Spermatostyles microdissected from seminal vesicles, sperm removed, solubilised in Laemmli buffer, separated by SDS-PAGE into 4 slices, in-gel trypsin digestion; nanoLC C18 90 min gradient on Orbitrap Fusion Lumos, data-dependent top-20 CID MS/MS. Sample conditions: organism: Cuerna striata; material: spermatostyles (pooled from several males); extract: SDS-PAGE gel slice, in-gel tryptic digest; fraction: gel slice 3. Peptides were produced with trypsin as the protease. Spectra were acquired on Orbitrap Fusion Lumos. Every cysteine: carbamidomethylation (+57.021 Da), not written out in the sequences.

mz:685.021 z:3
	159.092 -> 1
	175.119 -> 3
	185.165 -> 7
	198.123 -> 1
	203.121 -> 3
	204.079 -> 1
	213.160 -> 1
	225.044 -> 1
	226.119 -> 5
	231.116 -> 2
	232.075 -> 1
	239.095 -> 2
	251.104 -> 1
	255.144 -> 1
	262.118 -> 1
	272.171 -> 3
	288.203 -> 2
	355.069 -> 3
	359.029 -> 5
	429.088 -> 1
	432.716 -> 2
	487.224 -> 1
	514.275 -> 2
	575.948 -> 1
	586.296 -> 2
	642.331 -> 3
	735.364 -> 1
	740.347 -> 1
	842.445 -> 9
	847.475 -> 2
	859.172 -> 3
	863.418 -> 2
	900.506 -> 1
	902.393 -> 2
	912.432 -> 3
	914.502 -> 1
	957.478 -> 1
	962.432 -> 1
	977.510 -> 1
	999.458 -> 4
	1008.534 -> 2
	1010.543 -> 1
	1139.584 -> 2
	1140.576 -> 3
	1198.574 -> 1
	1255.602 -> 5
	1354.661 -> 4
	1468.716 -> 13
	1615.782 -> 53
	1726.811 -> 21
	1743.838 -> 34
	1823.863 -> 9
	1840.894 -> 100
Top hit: VLPQFNVYLDSLQQNPR with a sodium ion in place of a proton (+21.982 Da); the site is not settled - highly likely, 90%
Measured neutral mass: 2052.041 Da
Annotated peaks: 175.119 (y(1)), 185.165 (a(2)), 198.123 (internal-PQ-CO), 213.160 (b(2)), 226.119 (internal-PQ), 255.144 (y(2)-NH3), 262.118 (internal-FN), 272.171 (y(2)), 514.275 (y(4)), 586.296 (internal-PQFNV), 642.331 (y(5)), 842.445 (y(7)), 863.418 (y(14)-H2O²⁺), 912.432 (y(15)-NH3²⁺), 962.432 (y(8)-NH3), 1255.602 (y(10)), 1354.661 (y(11)), 1468.716 (y(12)), 1615.782 (y(13)), 1726.811 (y(14)-NH3), 1743.838 (y(14)), 1823.863 (y(15)-NH3), 1840.894 (y(15))